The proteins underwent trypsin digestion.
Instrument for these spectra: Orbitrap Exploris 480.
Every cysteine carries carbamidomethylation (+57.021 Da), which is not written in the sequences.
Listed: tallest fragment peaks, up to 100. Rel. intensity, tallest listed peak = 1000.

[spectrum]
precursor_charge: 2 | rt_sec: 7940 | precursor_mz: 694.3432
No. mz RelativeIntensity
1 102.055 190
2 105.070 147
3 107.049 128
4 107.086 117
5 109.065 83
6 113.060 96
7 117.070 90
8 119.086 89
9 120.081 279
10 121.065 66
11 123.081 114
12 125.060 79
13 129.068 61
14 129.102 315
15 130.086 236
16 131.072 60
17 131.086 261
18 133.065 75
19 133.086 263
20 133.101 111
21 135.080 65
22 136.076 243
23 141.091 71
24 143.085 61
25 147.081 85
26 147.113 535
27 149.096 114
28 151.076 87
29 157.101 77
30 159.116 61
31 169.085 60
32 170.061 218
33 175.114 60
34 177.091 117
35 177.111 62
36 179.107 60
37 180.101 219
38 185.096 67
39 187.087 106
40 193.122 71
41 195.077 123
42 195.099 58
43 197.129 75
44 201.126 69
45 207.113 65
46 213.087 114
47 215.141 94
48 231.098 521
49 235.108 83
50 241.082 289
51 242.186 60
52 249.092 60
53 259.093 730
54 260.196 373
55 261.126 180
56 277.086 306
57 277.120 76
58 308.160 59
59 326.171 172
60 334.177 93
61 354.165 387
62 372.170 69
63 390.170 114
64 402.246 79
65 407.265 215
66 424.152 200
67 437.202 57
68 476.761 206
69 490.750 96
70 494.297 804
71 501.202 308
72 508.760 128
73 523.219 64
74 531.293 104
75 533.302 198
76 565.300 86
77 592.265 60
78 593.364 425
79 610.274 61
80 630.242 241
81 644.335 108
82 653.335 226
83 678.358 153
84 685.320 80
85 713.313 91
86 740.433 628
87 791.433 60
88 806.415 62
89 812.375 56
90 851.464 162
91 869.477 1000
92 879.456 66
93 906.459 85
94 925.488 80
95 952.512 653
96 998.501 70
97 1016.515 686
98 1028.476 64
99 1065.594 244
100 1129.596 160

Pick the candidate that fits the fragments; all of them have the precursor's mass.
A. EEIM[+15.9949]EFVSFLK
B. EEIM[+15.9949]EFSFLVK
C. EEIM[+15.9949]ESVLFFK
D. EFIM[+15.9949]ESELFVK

It's A: EEIM[+15.9949]EFVSFLK.

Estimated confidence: 99%
Peaks accounted for: {"a1": 102.06, "immonium F": 120.08, "y1-18": 129.10, "y1-17": 130.09, "y1": 147.11, "internal-SF-28": 207.11, "a2": 231.10, "internal-SF": 235.11, "b2-18": 241.08, "y2-18": 242.19, "internal-M[+15.9949]E-28": 249.09, "b2": 259.09, "y2": 260.20, "internal-IM[+15.9949]": 261.13, "internal-M[+15.9949]E": 277.09, "internal-EF": 277.12, "internal-FVS": 334.18, "b3-18": 354.17, "internal-EIM[+15.9949]": 390.17, "y3": 407.27, "internal-M[+15.9949]EF": 424.15, "y8-64^2": 476.76, "y4": 494.30, "b4-18": 501.20, "y8^2": 508.76, "internal-M[+15.9949]EFV": 523.22, "y9-64^2": 533.30, "y9^2": 565.30, "y5": 593.36, "b5-18": 630.24, "y6": 740.43, "y7-18": 851.46, "y7": 869.48, "y8-64": 952.51, "y8-18": 998.50, "y8": 1016.52, "y9-64": 1065.59, "y9": 1129.60}